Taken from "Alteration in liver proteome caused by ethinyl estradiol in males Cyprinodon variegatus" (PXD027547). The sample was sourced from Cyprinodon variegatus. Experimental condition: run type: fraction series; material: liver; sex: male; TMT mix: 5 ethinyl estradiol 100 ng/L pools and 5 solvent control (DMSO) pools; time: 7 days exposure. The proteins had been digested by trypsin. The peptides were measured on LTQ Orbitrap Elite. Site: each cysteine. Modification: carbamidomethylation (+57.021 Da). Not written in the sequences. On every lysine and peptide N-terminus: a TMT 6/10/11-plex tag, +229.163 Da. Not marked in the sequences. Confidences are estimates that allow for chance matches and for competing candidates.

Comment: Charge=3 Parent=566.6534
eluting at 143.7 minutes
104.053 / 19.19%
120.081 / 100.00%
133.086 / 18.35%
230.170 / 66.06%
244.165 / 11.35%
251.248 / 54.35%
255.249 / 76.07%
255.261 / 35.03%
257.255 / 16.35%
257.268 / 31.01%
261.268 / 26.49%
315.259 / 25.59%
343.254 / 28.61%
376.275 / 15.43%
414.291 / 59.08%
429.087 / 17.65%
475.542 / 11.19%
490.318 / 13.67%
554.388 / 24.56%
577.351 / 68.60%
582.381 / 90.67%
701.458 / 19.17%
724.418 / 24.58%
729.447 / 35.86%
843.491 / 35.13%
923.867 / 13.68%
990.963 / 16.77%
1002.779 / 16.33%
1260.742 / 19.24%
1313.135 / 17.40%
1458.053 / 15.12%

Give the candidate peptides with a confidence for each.
IAPAFNMFSNK
Confidence: 0.99

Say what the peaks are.
immonium M 104.053 | immonium F 120.081 | whole tag 230.170 | a1 315.259 | b1 343.254 | y1 376.275 | b2 414.291 | y2 490.318 | a4 554.388 | y3 577.351 | b4 582.381 | a5 701.458 | y4 724.418 | b5 729.447 | b6 843.491

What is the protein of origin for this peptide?
Thioredoxin-like 1 (A0A3Q2CL56), residues 40 to 50.

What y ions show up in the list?
y1, y2, y3 and y4.